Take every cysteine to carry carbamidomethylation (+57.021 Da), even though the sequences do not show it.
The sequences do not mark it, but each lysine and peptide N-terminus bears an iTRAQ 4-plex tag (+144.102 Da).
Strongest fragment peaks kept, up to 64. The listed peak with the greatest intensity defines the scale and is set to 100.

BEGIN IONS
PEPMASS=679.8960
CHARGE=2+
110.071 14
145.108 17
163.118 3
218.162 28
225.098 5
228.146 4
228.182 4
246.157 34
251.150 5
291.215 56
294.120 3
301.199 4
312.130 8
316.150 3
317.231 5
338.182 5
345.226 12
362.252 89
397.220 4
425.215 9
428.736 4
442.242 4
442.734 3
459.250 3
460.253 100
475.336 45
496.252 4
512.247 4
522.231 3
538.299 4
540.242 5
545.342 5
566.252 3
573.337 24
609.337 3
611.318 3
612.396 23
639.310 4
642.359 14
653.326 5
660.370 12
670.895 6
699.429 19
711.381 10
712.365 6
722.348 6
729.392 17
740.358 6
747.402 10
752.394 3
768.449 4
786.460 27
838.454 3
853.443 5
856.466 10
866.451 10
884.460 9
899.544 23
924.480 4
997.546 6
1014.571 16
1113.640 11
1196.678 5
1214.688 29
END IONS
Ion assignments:
110.071	immonium H
145.108	cleaved tag
218.162	a1
225.098	int(SH)
246.157	b1
251.150	int(HL)
291.215	y1
294.120	int(SSH-H2O)
312.130	int(SSH)
316.150	int(DLS)
317.231	a2
338.182	int(SHL)
345.226	b2
362.252	y2
425.215	int(LSSH)
442.242	b3-H2O
442.734	b7(2+)
460.253	b3
475.336	y3
545.342	a4
573.337	b4
612.396	y4
642.359	b5-H2O
660.370	b5
670.895	parent-H2O(2+)
699.429	y5
729.392	b6-H2O
747.402	b6
768.449	y6-H2O
786.460	y6
856.466	a7
866.451	b7-H2O
884.460	b7
899.544	y7
997.546	b8
1014.571	y8
1113.640	y9
Peptide: TVDLSSHLAK
Chance of being right: 99%
Calculated mass: 1357.7809 Da
Mass error: -2.5 ppm
Share of listed intensity explained: 83%
Bond coverage: 9 of 9
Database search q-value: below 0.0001
Organism: Mus musculus
Neutral mass: 1357.777 Da
Order not fixed by the main ion series: none

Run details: This sample is of Mus musculus origin. Sample conditions: material: sperm; itraq mix: Cmtm4 knockout and wild type. Digestion protease: trypsin. Spectra from Q Exactive.